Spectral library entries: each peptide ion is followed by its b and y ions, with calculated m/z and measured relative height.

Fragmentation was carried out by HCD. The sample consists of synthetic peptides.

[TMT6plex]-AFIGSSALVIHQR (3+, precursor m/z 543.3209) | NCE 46
175.119 | 37 <y1>
220.622 | 16 <y3++>
277.164 | 2 <y4++>
301.207 | 49 <b1>
303.178 | 20 <y2>
440.236 | 35 <y3>
448.276 | 100 <b2>
553.320 | 41 <y4>
561.360 | 38 <b3>
618.381 | 37 <b4>
652.389 | 33 <y5>
705.413 | 26 <b5>
765.473 | 17 <y6>
792.445 | 30 <b6>
836.510 | 7 <y7>
863.482 | 18 <b7>
923.542 | 2 <y8>
976.567 | 4 <b8>
1067.596 | 1 <y10>

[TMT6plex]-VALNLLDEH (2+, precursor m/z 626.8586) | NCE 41
156.077 | 100 <y1>
285.119 | 11 <y2>
329.239 | 24 <b1>
400.146 | 9 <y3>
400.276 | 37 <b2>
513.230 | 2 <y4>
513.360 | 27 <b3>
627.403 | 64 <b4>
740.487 | 22 <b5>
853.571 | 4 <b6>
968.598 | 13 <b7>
1097.640 | 1 <b8>

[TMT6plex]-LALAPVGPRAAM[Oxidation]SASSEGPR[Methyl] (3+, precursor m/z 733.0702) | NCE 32
172.108 | 15 <y3++>
189.135 | 14 <y1>
286.187 | 6 <y2>
343.209 | 100 <y3>
343.254 | 89 <b1>
414.291 | 51 <b2>
472.251 | 4 <y4>
527.375 | 45 <b3>
552.858 | 12 <b9++>
559.283 | 7 <y5>
588.377 | 4 <b10++>
598.413 | 96 <b4>
646.315 | 6 <y6>
717.353 | 19 <y7>
776.448 | 5 <b14++>
794.534 | 19 <b6>
800.399 | 17 <y16++>
804.385 | 6 <y8>
835.918 | 8 <y17++>
851.555 | 14 <b7>
892.460 | 4 <y18++>
928.001 | 25 <b17++>
956.512 | 7 <b18++>